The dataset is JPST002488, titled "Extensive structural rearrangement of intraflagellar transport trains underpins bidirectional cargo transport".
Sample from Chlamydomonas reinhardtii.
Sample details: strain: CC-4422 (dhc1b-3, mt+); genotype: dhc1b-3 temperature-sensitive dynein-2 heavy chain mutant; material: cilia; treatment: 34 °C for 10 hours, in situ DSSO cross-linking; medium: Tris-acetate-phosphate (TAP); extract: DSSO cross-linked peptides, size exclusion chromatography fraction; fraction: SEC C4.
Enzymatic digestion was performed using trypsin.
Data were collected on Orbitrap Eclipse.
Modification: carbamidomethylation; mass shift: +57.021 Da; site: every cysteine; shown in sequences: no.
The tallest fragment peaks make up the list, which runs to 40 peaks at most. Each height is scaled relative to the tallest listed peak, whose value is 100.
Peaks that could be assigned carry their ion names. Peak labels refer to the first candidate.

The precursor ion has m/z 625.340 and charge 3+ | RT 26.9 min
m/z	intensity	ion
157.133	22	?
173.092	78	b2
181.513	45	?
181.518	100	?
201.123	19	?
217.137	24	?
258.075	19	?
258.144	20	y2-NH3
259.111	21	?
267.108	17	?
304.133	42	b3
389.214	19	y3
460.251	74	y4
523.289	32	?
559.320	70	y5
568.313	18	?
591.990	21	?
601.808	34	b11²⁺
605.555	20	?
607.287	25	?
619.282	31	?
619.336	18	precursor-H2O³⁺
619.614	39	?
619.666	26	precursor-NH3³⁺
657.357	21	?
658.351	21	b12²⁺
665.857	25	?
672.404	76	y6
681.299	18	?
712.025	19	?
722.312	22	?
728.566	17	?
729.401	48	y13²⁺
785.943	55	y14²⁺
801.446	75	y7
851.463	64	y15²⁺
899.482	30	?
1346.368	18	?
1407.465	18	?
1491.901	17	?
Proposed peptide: TAMLKDGKDIELVANQK - very strong
Chemical formula: C80H140N22O27S | Bond coverage: 8 of 16 | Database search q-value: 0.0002 | Protein's organism: Chlamydomonas reinhardtii | Observed mass: 1872.998 Da | Order not shown by the fragments: T1-A2, K5-I10, N15-K17